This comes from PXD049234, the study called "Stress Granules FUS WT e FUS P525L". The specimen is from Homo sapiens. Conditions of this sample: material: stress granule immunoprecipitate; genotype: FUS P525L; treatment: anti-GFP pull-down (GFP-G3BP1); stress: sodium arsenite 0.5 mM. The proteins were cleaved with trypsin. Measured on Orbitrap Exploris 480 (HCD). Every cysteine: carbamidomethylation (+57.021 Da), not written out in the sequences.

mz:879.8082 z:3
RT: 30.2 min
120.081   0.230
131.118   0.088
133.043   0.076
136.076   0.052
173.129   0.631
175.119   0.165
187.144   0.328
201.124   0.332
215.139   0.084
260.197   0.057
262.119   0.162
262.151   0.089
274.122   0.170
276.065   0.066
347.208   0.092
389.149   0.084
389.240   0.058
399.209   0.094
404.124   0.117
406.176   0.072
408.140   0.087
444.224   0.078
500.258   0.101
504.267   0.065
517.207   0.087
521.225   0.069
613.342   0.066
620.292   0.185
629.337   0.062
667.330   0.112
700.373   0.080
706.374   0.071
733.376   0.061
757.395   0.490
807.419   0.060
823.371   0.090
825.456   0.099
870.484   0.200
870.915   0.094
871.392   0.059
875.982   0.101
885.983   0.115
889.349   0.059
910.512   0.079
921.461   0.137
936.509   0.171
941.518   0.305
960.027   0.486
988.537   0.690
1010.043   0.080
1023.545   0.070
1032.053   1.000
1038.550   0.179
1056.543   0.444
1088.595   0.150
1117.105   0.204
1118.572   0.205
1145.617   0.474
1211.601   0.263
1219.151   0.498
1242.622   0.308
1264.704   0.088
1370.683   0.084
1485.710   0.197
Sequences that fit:
#1 TVFGGLSGPATTQRPGLSPALGGPGVSR: very strong
Modified residues: none
Cleavages seen: 14 of 27
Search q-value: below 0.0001
From protein: Arf-GAP with Rho-GAP domain, ANK repeat and PH domain-containing protein 3 (ARAP3, Q8WWN8)
Organism: Homo sapiens
Observed mass: 2636.403 Da
Order not shown by the fragments: T1-V2, P9-A10, T12-R14, P15-S18, P19-L21, G22-V26
Matched peaks:
120.081	immonium F
173.129	a2
175.119	y1
201.124	b2
262.119	int. FGG
262.151	y2
444.224	b5-H2O
629.337	y7
825.456	y17++
875.982	y18++
910.512	y10
960.027	y20++
988.537	y21++
1023.545	y22-NH3++
1032.053	y22++
1088.595	y23++
1117.105	y24++
1145.617	y25++
1219.151	y26++
1264.704	y14
Probable co-eluting peptide: ICDQWDALGSLTHSR (2+, m/z 879.91): b2 274.122, b3 389.149, y3 399.209, y4 500.258, b4 517.207, y5 613.342, y6 700.373, y7 757.395, y8 870.484, b7 889.349, y9 941.518, y10 1056.543, y11 1242.622, y12 1370.683, y13 1485.710